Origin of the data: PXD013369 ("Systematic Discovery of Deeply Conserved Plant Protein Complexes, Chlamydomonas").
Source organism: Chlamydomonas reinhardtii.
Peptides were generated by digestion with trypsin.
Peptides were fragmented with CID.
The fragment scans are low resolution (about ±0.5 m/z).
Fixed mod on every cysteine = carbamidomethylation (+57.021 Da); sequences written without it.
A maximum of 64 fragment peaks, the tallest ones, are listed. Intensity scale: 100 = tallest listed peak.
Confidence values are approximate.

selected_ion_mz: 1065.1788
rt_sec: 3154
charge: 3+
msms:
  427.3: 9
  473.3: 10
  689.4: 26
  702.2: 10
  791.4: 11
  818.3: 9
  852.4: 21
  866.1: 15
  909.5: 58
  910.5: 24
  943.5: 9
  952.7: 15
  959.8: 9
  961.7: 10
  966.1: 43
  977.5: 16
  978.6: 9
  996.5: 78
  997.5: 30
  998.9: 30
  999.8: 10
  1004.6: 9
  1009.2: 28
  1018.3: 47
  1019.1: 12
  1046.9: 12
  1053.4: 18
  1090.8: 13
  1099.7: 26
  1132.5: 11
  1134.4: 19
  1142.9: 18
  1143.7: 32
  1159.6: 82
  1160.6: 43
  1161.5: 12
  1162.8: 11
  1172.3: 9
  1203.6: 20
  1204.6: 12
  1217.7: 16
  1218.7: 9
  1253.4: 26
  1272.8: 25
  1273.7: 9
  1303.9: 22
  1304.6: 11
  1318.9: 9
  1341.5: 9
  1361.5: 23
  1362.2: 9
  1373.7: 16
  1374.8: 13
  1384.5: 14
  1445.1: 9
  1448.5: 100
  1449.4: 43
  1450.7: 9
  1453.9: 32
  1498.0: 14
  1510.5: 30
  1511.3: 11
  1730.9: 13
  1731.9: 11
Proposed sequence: KAQVPYCVSLAWSADGSTLYSGYTDGQIR (99%)
Mods: only the fixed ones; Theoretical neutral mass: 3192.5186 Da; Error: -1.3 ppm; Intensity explained: 57%; Backbone bonds with an ion: 14 of 28; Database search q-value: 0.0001; Observed mass: 3192.515 Da; Order not shown by the fragments: K1-A2, Q3-V4, P5-A11, W12-S17, G26-Q27
Identified fragments: y10 1159.6 | y9 996.5 | y8 909.5 | b19^2+ 1018.3 | y10 iso1 1160.6 | b27^2+ 1453.9 | y9 iso1 997.5 | b28^2+ 1510.5 | b19-18^2+ 1009.2 | b20^2+ 1099.7 | y6 689.4 | b23^2+ 1253.4 | y11 1272.8 | y8 iso1 910.5 | b25^2+ 1361.5 | b24^2+ 1303.9 | y7 852.4 | b11 1217.7 | y12 1373.7 | b18-18^2+ 952.7 | y25^2+ 1384.5 | y27^2+ 1498.0 | y12 iso1 1374.8 | b20-18^2+ 1090.8 | b22-18^2+ 1162.8 | y4 473.3 | b18^2+ 961.7 | y11 iso1 1273.7 | b4 427.3 | b11 iso1 1218.7